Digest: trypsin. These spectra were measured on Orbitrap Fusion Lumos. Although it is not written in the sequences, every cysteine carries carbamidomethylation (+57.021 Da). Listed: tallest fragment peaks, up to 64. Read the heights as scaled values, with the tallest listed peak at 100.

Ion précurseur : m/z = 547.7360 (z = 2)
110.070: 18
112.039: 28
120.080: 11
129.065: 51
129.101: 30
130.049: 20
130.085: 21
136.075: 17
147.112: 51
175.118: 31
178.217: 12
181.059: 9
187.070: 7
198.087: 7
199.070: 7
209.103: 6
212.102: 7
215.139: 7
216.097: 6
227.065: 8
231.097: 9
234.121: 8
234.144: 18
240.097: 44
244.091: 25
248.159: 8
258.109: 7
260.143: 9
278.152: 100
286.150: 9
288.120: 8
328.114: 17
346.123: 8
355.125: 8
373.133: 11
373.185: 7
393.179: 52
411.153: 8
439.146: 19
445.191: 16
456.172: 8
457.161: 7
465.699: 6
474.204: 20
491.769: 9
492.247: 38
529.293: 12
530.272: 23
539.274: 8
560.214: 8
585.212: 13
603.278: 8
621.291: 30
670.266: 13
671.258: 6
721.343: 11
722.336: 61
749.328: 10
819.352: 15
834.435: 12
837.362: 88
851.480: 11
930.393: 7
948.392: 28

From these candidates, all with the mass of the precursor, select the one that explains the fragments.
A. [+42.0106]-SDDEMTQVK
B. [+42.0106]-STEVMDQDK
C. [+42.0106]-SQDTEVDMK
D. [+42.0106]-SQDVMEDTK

Option C: [+42.0106]-SQDTEVDMK. Matches among the b and y ions: 2 for A, 3 for B, 10 for C and 7 for D.

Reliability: 99%
Interpreted peaks:
129.101 y1-H2O
130.049 b1
130.085 y1-NH3
147.112 y1
216.097 int(QD-CO)
231.097 int(TE)
240.097 b2-H2O
244.091 int(QD)
258.109 b2
260.143 y2-H2O
278.152 y2
328.114 int(DTE-H2O)
346.123 int(DTE)
355.125 b3-H2O
373.133 b3
393.179 y3
445.191 int(DTEV)
456.172 b4-H2O
474.204 y8-H2O(2+)
492.247 y4
585.212 b5-H2O
603.278 y5-H2O
621.291 y5
722.336 y6
819.352 y7-H2O
837.362 y7
948.392 y8-NH3